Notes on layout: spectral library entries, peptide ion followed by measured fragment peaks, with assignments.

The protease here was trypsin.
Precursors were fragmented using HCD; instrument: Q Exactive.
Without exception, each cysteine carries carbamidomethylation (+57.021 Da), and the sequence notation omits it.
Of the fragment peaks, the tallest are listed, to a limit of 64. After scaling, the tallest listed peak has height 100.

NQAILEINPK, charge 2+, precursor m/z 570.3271
897.5383 = 7 [y8]
894.4321 = 14
826.5045 = 8 [y7]
823.3945 = 8
713.4205 = 15 [y6]
694.3547 = 13
646.3159 = 6
600.3380 = 6 [y5]
531.2887 = 6
471.2919 = 8 [y4]
411.2260 = 7
358.2099 = 14 [y3]
346.1408 = 7
341.1820 = 9 [y3-NH3]
314.1467 = 21 [b3]
297.1205 = 8 [b3-NH3]
293.1136 = 6
292.1292 = 6
280.0932 = 7
265.1185 = 5
250.1190 = 6
248.1606 = 7
247.0750 = 11
244.1659 = 30 [y2]
243.1342 = 10
243.1091 = 33 [b2]
237.1238 = 14
226.1552 = 9 [y2-H2O]
226.1189 = 9
226.0826 = 21 [b2-NH3]
219.0801 = 18
215.1393 = 8
213.0872 = 11
209.0559 = 9
201.1237 = 9
201.0872 = 6
192.1022 = 21
185.1651 = 6
185.1290 = 6
183.1493 = 7
182.0815 = 7
178.0534 = 10
175.1192 = 13
173.1287 = 8
173.0922 = 15
171.0767 = 20
147.1130 = 24 [y1]
145.0974 = 12
141.1024 = 6
136.0759 = 85
132.0770 = 31
130.0866 = 10 [y1-NH3]
129.1026 = 39 [y1-H2O]
120.0812 = 40
115.0507 = 7
110.0717 = 8
104.0535 = 6
102.0556 = 11 [E immonium]
101.0716 = 13 [Q immonium]
88.0400 = 7
87.0560 = 15 [a1]
86.0971 = 100 [L/I immonium]
84.0815 = 19 [K-NH3 immonium]
84.0451 = 14 [E-H2O immonium]
Posterior probability: 0.99

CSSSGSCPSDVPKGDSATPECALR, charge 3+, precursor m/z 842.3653
1800.8661 = 9 [y17 isotope]
1799.8563 = 7 [y17]
1501.7478 = 8 [y14 isotope]
1500.7538 = 7 [y14]
1402.6842 = 100 [y13 isotope]
1401.6819 = 89 [y13]
1384.6697 = 7 [y13-H2O isotope]
1383.6667 = 5 [y13-H2O]
1304.6293 = 10 [y12]
1176.5325 = 41 [y11]
1140.0092 = 9
1119.5135 = 9 [y10]
1096.4940 = 5
1052.9740 = 8
1024.4666 = 5
1004.4838 = 37 [y9]
980.9496 = 7
917.4496 = 9 [y8]
900.9377 = 20 [y17 2+ isotope]
900.4346 = 10 [y17 2+]
846.4153 = 11 [y7]
802.3893 = 5
751.3808 = 7 [y14 2+ isotope]
750.8776 = 7 [y14 2+]
745.3668 = 43 [y6]
740.2541 = 13
728.3409 = 5 [y6-NH3]
722.2436 = 15
701.8460 = 30 [y13 2+ isotope]
701.3444 = 20 [y13 2+]
682.2242 = 5
657.3209 = 11
652.8173 = 7 [y12 2+]
639.3103 = 5
593.2733 = 21
556.2732 = 5 [int. PKGDSA]
531.2245 = 5
519.2712 = 13 [y4]
510.2570 = 5
461.1471 = 6 [b5-H2O]
460.1503 = 11 [int. CPSD]
443.1349 = 5
404.1233 = 6 [b4-H2O]
399.1877 = 15 [int. PSDV]
373.1872 = 6 [y6 2+]
371.1928 = 16
370.1364 = 5
335.1022 = 15 [b3]
317.0919 = 21 [b3-H2O]
300.1191 = 33 [int. PSD]
299.0808 = 6
294.1811 = 6
287.0813 = 5
283.1043 = 5
282.1080 = 6 [int. PSD-H2O]
248.0702 = 35 [b2]
231.0436 = 5
230.0597 = 11 [b2-H2O]
226.1553 = 23 [int. PK]
226.0825 = 8
220.0753 = 41 [a2]
203.0487 = 8
175.1192 = 11 [y1]
175.0539 = 11
Posterior probability: 0.99

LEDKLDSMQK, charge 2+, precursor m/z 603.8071
977.3970 = 15
966.5067 = 8
964.4725 = 5 [y8]
909.4330 = 7
801.4127 = 8
765.4174 = 6
721.3553 = 6 [y6]
687.3699 = 10
608.2711 = 7 [y5]
503.2940 = 4
493.2457 = 8 [y4]
375.2031 = 5
329.1578 = 7
294.1820 = 4
288.2034 = 16
263.1394 = 12
258.1452 = 11 [y2-NH3]
251.0681 = 5
245.0771 = 6
243.1340 = 12 [b2]
242.1502 = 10
228.1345 = 6
226.1186 = 8
225.1235 = 4 [b2-H2O]
217.0824 = 5
215.1394 = 23 [a2]
213.1601 = 6
213.0871 = 6
212.1033 = 6
211.1808 = 4
210.0257 = 9
209.0926 = 5
201.1235 = 9
201.0874 = 9
200.1396 = 5
197.1286 = 9
185.1652 = 12
185.1286 = 7
185.0926 = 7
183.1494 = 5
183.1131 = 5
178.0536 = 6
175.1192 = 14
173.1286 = 8
173.0923 = 8
171.1128 = 5
166.0865 = 5
157.1339 = 6
157.0972 = 4
155.0817 = 4
147.1130 = 18 [y1]
136.0758 = 15
132.1022 = 8
130.0867 = 11 [y1-NH3]
129.1025 = 47 [y1-H2O]
120.0812 = 25
110.0717 = 8
104.0533 = 7 [M immonium]
102.0555 = 18 [E immonium]
101.0715 = 28 [Q immonium]
97.4852 = 6
86.0971 = 100 [L/I immonium]
84.0815 = 23 [K-NH3 immonium]
84.0451 = 26 [E-H2O immonium]
Posterior probability: 0.99